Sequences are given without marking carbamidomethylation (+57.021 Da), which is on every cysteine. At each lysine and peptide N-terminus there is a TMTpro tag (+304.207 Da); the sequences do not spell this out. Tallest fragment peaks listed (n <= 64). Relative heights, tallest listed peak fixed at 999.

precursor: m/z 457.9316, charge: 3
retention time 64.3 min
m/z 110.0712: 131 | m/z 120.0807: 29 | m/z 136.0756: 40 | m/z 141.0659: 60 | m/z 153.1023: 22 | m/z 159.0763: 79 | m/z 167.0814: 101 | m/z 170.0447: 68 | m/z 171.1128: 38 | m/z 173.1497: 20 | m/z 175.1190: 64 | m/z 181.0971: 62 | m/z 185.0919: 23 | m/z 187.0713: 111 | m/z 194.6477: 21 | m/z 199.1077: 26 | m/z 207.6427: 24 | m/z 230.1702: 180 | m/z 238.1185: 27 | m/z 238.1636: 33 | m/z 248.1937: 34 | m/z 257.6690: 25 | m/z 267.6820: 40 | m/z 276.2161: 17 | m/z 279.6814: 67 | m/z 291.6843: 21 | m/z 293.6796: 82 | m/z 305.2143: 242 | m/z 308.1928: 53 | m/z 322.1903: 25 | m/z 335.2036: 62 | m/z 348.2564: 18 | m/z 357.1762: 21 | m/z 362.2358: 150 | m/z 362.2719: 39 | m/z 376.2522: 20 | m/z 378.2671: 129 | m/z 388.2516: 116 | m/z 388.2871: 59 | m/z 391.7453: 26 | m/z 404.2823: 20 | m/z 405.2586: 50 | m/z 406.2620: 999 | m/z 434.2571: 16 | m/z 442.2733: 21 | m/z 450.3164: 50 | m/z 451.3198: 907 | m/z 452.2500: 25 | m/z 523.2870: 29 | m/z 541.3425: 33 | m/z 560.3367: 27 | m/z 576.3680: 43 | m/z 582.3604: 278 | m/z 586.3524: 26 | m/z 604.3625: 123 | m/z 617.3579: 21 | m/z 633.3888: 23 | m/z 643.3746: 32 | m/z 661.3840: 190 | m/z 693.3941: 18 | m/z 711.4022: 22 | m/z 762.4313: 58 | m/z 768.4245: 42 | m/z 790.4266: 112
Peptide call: TPTGEMK
Confidence in the match: 99%
Mods: only the fixed ones
Elemental formula: C47[13C]14H104N10[15N]4O18S
Explained intensity: 65%
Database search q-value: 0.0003
Neutral mass: 1370.773 Da
Order not shown by the fragments: P2-T3
Assigned peaks: 141.0659 = internal-TG-18, 159.0763 = internal-TG, 171.1128 = internal-PT-28, 181.0971 = internal-PT-18, 187.0713 = internal-GE, 199.1077 = internal-PT, 291.6843 = y2^2+, 305.2143 = cleaved tag, 378.2671 = a1, 406.2620 = b1, 451.3198 = y1, 576.3680 = a3, 582.3604 = y2, 586.3524 = b3-18, 604.3625 = b3, 633.3888 = a4, 643.3746 = b4-18, 661.3840 = b4, 693.3941 = y3-18, 711.4022 = y3, 762.4313 = a5, 768.4245 = y4, 790.4266 = b5

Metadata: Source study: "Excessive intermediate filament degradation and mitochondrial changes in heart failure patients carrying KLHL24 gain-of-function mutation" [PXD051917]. Sample organism: Homo sapiens. Proteolysis: trypsin. These are HCD spectra acquired on Orbitrap Exploris 480.